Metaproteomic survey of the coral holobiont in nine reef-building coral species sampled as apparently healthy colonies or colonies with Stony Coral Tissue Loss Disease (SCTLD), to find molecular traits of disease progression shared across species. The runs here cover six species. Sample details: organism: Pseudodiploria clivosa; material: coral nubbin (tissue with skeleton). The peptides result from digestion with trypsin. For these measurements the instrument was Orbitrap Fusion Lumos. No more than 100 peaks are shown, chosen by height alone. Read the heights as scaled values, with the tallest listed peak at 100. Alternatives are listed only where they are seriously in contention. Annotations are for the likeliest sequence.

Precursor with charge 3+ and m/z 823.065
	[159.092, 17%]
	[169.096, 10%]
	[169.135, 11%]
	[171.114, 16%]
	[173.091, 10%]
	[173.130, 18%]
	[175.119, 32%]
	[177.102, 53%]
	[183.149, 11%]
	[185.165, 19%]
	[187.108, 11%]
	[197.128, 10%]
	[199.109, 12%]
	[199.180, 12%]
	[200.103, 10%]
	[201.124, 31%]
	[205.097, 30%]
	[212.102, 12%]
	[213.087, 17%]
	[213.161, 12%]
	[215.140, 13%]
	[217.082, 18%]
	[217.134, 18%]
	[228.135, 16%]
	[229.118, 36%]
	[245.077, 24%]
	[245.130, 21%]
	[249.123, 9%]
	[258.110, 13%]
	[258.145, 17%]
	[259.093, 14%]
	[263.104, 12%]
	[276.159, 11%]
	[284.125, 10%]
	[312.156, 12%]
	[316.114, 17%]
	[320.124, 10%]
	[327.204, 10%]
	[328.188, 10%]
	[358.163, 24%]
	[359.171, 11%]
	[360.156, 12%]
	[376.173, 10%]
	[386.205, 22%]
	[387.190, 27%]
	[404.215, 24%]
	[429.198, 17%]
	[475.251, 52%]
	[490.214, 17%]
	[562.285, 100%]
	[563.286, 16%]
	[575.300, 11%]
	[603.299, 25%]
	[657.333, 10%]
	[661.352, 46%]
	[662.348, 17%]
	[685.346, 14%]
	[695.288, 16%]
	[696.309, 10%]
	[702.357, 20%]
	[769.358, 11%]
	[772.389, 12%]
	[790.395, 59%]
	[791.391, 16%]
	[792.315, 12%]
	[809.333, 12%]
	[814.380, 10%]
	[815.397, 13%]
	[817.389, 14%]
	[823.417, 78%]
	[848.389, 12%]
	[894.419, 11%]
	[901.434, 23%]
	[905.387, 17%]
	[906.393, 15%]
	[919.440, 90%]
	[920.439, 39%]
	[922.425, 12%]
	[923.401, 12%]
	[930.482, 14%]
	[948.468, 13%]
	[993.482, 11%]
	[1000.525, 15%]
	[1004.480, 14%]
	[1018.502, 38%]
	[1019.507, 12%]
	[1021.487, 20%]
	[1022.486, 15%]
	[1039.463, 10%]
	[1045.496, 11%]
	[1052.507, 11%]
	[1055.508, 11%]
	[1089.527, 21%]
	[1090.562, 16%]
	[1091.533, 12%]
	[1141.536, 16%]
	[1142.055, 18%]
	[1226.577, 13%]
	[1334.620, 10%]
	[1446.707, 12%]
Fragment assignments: y2 +EK (276.16) | y3 +Q (404.22) | y4 +A (475.25) | y5 +S (562.29) | y6 +V (661.35) | y7 +E (790.40) | y8 +E (919.44) | y9 +V (1018.50) | y10 +A (1089.53) | y13 +LDE (1446.71) | b2 +GF (205.10) | b3 +D (320.12) | b6 +PFM (695.29) | b7 +N (809.33) | b8 +L (922.43) | b9 +V (1021.49) | y2-H2O (258.15) | y3-H2O (386.21) | y3-NH3 (387.19) | y7-H2O (772.39) | y8-H2O (901.43) | b7-NH3 (792.32) | b8-NH3 (905.39) | a2 (177.10) | a8 (894.42) | a9 (993.48) | precursor-NH3(3+) (817.39) | int(VS-H2O) (169.10) | int(AV) (171.11) | int(LV-CO) (185.17) | int(VS) (187.11) | int(AQ) (200.10) | int(LD-CO) (201.12) | int(DP) (213.09) | int(LV) (213.16) | int(DE-CO) (217.08) | int(PF-CO) (217.13) | int(NL) (228.14) | int(LD) (229.12) | int(DE) (245.08) | int(PF) (245.13) | int(QE) (258.11) | int(EE) (259.09) | int(FD) (263.10) | int(DEA) (316.11) | int(NLV) (327.20) | int(VLD) (328.19) | int(LDE) (358.16) | int(FDP) (360.16) | int(PFM) (376.17) | int(LDEA) (429.20) | int(PFMN) (490.21) | int(PFMNL) (603.30) | y5 13C (563.29) | y7 13C (791.39) | b8-NH3 13C (906.39) | y8 13C (920.44) | y9 13C (1019.51) | b9 13C (1022.49)
Best hit: GFDPFMNLVLDEAVEEVSAQEK (confidence 99%)
PTMs: none; Calculated monoisotopic mass: 2466.1625 Da; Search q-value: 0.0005; Residues whose order the peaks leave open: G1-F2, P4-M6, L10-E12, E21-K22